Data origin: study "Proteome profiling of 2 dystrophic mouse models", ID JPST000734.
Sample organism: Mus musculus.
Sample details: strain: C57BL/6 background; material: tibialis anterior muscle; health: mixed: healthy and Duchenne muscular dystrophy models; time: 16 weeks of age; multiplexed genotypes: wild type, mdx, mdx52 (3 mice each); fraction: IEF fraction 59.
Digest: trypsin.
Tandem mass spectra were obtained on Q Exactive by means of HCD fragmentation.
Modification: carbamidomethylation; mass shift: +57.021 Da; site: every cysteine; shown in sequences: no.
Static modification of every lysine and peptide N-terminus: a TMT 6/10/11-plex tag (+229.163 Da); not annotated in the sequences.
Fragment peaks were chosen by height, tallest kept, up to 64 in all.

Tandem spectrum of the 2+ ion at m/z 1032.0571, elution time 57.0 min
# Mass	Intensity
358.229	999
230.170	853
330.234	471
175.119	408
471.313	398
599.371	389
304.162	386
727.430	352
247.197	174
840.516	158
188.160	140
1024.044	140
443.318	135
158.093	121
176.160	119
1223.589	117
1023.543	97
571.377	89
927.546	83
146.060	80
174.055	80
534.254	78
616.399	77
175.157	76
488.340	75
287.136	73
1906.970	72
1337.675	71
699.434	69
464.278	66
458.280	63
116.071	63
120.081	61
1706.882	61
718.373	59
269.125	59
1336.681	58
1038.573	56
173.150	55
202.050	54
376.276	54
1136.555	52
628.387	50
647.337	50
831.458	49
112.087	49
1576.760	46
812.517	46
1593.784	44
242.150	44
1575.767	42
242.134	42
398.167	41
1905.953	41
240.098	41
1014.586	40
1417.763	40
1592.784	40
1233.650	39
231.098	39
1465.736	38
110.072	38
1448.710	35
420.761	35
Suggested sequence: QLQQLSSW[Dioxidation]LALTEER
Probability correct: 90%
Elemental formula: C87[13C]4H148N23[15N]O30; Calculated mass: 2062.0898 Da; Error: +4.8 ppm; Share of listed intensity explained: 76%; Protein's organism: Mus musculus; Measured neutral mass: 2062.100 Da; Stretches of unproven order: T12-E13
Peak identities: 175.119 [y1] | 304.162 [y2] | 534.254 [y4] | 647.337 [y5] | 718.373 [y6] | 831.458 [y7] | 1136.555 [y9] | 1223.589 [y10] | 1336.681 [y11] | 1592.784 [y13] | 358.229 [b1] | 471.313 [b2] | 599.371 [b3] | 727.430 [b4] | 840.516 [b5] | 927.546 [b6] | 1014.586 [b7] | 158.093 [y1-NH3] | 287.136 [y2-NH3] | 1575.767 [y13-NH3] | 330.234 [a1] | 443.318 [a2] | 571.377 [a3] | 699.434 [a4] | 812.517 [a5] | 1023.543 [precursor-NH3++] | 231.098 [TE internal] | 242.150 [LQ internal] | 112.087 [imm R-NH3] | 230.170 [whole tag] | 1024.044 [precursor-NH3++ 13C] | 1337.675 [y11 13C] | 1576.760 [y13-NH3 13C] | 1593.784 [y13 13C]